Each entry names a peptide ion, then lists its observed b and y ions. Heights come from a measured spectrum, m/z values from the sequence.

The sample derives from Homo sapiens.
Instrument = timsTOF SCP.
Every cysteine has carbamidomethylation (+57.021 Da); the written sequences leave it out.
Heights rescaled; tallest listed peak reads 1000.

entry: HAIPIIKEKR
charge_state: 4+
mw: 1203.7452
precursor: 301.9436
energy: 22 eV
MZ: [209.103, 280.679, 303.214, 322.187, 432.257, 560.352]
y: [142, 392, 1000, 453, 473, 588]
ann: ["b2", "y4²⁺", "y2", "b3", "y3", "y4"]

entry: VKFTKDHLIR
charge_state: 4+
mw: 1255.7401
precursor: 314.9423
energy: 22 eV
MZ: [288.203, 327.190, 401.287, 538.346, 653.373, 882.516]
y: [852, 1000, 622, 662, 595, 527]
ann: ["y2", "y5²⁺", "y3", "y4", "y5", "y7"]

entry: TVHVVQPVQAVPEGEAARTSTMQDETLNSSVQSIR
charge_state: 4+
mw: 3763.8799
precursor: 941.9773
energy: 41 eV
MZ: [288.203, 338.182, 375.235, 381.219, 430.753, 437.251, 494.782, 503.294, 530.301, 536.319, 579.835, 602.362, 664.378, 689.394, 761.430, 776.426, 860.499, 890.469, 935.003, 988.557, 1003.553, 1059.595, 1098.040, 1104.601, 1158.663, 1233.643, 1304.119]
y: [375, 387, 188, 1000, 531, 431, 481, 200, 756, 694, 444, 256, 600, 350, 312, 562, 219, 306, 194, 356, 131, 337, 288, 119, 238, 219, 244]
ann: ["y2", "b3", "y3", "b7²⁺", "b8²⁺", "b4", "b9²⁺", "y4", "b10²⁺", "b5", "b11²⁺", "y5", "b6", "y6", "b7", "y7", "b8", "y8", "b18²⁺", "b9", "y9", "b10", "y20²⁺", "y10", "b11", "y11", "y24²⁺"]

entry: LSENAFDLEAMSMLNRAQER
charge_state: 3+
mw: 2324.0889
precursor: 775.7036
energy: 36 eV
MZ: [330.166, 387.204, 444.209, 503.257, 515.246, 552.783, 618.303, 653.821, 662.314, 718.343, 773.401, 774.885, 777.341, 832.398, 905.932, 911.927, 941.451, 947.445, 998.472, 1019.468, 1062.994, 1106.510]
y: [634, 331, 605, 648, 810, 401, 387, 662, 331, 979, 303, 782, 190, 1000, 486, 472, 331, 366, 303, 310, 296, 528]
ann: ["b3", "y6²⁺", "b4", "y4", "b5", "y9²⁺", "y10²⁺", "y11²⁺", "b6", "y12²⁺", "y6", "y13²⁺", "b7", "y14²⁺", "y15²⁺", "b16²⁺", "y16²⁺", "b17²⁺", "y17²⁺", "b9", "y18²⁺", "y19²⁺"]

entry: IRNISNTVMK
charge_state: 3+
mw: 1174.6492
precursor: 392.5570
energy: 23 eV
MZ: [270.192, 278.153, 384.235, 478.269, 497.319, 584.351, 592.312, 698.394]
y: [354, 737, 1000, 717, 444, 636, 515, 455]
ann: ["b2", "y2", "b3", "y4", "b4", "b5", "y5", "b6"]

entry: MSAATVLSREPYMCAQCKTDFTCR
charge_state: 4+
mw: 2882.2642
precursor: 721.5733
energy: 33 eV
MZ: [219.080, 290.117, 361.154, 544.237, 561.270, 583.266, 608.266, 643.784, 698.293, 723.800, 799.340, 799.362, 834.881, 927.435, 1262.066, 1446.592]
y: [351, 567, 541, 532, 117, 838, 1000, 522, 378, 648, 342, 351, 207, 469, 387, 171]
ann: ["b2", "b3", "b4", "y8²⁺", "b6", "y4", "y9²⁺", "y10²⁺", "y5", "y11²⁺", "y6", "b14²⁺", "b15²⁺", "y7", "y20²⁺", "y11"]

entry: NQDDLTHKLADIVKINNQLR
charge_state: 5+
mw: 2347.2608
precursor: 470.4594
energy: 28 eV
MZ: [288.203, 416.262, 443.267, 476.728, 492.801, 530.305, 586.247, 606.857, 644.347, 698.917, 757.432, 885.526, 984.595]
y: [1000, 482, 658, 710, 456, 518, 728, 886, 570, 447, 263, 316, 96]
ann: ["y2", "y3", "y7²⁺", "b8²⁺", "y8²⁺", "y4", "b5", "y10²⁺", "y5", "y12²⁺", "y6", "y7", "y8"]

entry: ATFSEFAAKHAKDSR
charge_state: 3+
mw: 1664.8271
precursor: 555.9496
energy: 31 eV
MZ: [262.151, 357.188, 421.236, 456.754, 492.273, 505.273, 536.235, 565.807, 576.310, 630.328, 673.844, 683.304, 702.849, 713.369, 747.378, 797.902, 841.464, 912.501]
y: [891, 420, 348, 333, 370, 196, 196, 1000, 659, 877, 978, 319, 464, 725, 449, 275, 572, 391]
ann: ["y2", "y6²⁺", "y7²⁺", "y8²⁺", "y9²⁺", "y4", "b5", "y10²⁺", "y5", "y11²⁺", "y12²⁺", "b6", "b13²⁺", "y6", "y13²⁺", "y14²⁺", "y7", "y8"]

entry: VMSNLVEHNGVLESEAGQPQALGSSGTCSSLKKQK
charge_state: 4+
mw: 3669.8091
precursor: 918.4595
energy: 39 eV
MZ: [432.191, 512.748, 531.361, 541.258, 545.275, 590.793, 644.344, 684.351, 711.856, 776.412, 818.509, 819.893, 855.412, 883.923, 888.967, 981.507, 1081.510, 1125.063, 1152.568, 1180.578, 1296.622]
y: [294, 506, 459, 1000, 600, 871, 388, 953, 929, 612, 388, 906, 106, 635, 882, 729, 106, 482, 635, 541, 565]
ann: ["b4", "b9²⁺", "y4", "b10²⁺", "b5", "b11²⁺", "b6", "y13²⁺", "b13²⁺", "y15²⁺", "y7", "b15²⁺", "b16²⁺", "b17²⁺", "y17²⁺", "y19²⁺", "b10", "y22²⁺", "b22²⁺", "b11", "b26²⁺"]

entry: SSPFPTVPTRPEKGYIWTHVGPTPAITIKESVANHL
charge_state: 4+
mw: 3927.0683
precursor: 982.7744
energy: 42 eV
MZ: [269.161, 272.124, 383.204, 419.193, 454.241, 516.245, 553.309, 640.341, 769.384, 824.457, 879.465, 897.479, 942.521, 993.044]
y: [705, 1000, 474, 820, 526, 923, 910, 487, 128, 526, 603, 141, 846, 808]
ann: ["y2", "b3", "y3", "b4", "y4", "b5", "y5", "y6", "y7", "y16²⁺", "b16²⁺", "y8", "y18²⁺", "y19²⁺"]

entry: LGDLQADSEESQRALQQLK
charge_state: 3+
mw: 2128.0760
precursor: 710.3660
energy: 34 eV
MZ: [286.140, 388.255, 399.224, 516.314, 527.282, 598.320, 629.398, 665.360, 700.435, 708.876, 713.346, 766.389, 801.908, 856.536, 865.937, 922.479, 935.451, 979.993, 1200.670]
y: [948, 297, 555, 445, 458, 432, 290, 458, 129, 406, 290, 703, 1000, 129, 490, 400, 58, 148, 65]
ann: ["b3", "y3", "b4", "y4", "b5", "b6", "y5", "y11²⁺", "y6", "y12²⁺", "b7", "y13²⁺", "y14²⁺", "y7", "y15²⁺", "y16²⁺", "b17²⁺", "y17²⁺", "y10"]

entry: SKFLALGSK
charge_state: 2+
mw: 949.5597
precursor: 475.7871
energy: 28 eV
MZ: [234.145, 291.166, 363.203, 404.250, 475.287, 476.287, 547.324, 588.372, 717.429, 735.440, 863.535]
y: [116, 608, 508, 497, 481, 1000, 238, 63, 185, 667, 101]
ann: ["y2", "y3", "b3", "y4", "y5", "b4", "b5", "y6", "b7", "y7", "y8"]

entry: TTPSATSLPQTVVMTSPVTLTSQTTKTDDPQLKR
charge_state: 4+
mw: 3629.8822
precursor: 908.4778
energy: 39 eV
MZ: [303.214, 378.722, 416.298, 458.225, 544.357, 550.807, 559.272, 641.409, 756.436, 759.388, 759.400, 856.441, 866.465, 871.463, 916.989, 966.523, 1015.050, 1058.566, 1085.547, 1109.090, 1174.610, 1302.701]
y: [723, 735, 241, 265, 506, 892, 988, 1000, 687, 590, 313, 265, 349, 783, 434, 108, 759, 807, 120, 590, 241, 277]
ann: ["y2", "y6²⁺", "y3", "b5", "y4", "y9²⁺", "b6", "y5", "y6", "b8", "y13²⁺", "b9", "y15²⁺", "y7", "y16²⁺", "y17²⁺", "y18²⁺", "y19²⁺", "b11", "y20²⁺", "y21²⁺", "y11"]